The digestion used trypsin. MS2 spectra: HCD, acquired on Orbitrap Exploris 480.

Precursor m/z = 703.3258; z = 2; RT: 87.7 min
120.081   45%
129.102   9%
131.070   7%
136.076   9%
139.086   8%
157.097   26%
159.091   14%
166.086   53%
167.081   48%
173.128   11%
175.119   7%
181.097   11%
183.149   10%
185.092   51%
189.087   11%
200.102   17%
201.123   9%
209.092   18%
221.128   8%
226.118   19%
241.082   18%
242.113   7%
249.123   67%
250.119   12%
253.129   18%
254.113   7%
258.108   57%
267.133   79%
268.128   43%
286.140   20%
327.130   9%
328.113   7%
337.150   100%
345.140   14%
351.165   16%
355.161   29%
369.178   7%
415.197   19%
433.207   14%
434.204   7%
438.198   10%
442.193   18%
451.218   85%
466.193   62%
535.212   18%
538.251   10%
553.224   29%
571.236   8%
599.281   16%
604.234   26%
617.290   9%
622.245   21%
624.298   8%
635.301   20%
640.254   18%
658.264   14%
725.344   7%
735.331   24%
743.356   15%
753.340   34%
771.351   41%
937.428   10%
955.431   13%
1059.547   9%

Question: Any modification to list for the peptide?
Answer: No, none.

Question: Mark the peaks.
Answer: 166.086 [y(1)]; 267.133 [y(2)]; 451.218 [y(4)]; 538.251 [y(5)]; 635.301 [y(6)]; 355.161 [b(3)]; 571.236 [b(5)]; 658.264 [b(6)]; 771.351 [b(7)]; 955.431 [b(9)]; 249.123 [y(2)-18]; 433.207 [y(4)-18]; 617.290 [y(6)-18]; 209.092 [b(2)-18]; 337.150 [b(3)-18]; 466.193 [b(4)-18]; 553.224 [b(5)-18]; 640.254 [b(6)-18]; 753.340 [b(7)-18]; 937.428 [b(9)-18]; 743.356 [a(7)]; 157.097 [int PS-28]; 167.081 [int PS-18]; 173.128 [int SL-28]; 185.092 [int PS]; 189.087 [int ST]; 201.123 [int SL]; 226.118 [int PQ]; 258.108 [int QE]; 268.128 [int PST-18]; 286.140 [int PST]; 327.130 [int QES-18]; 345.140 [int QES]; 369.178 [int PSPS]; 442.193 [int PQES]; 120.081 [immonium F]

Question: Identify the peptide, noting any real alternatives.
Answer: EPQESSLPSPSTF, 0.99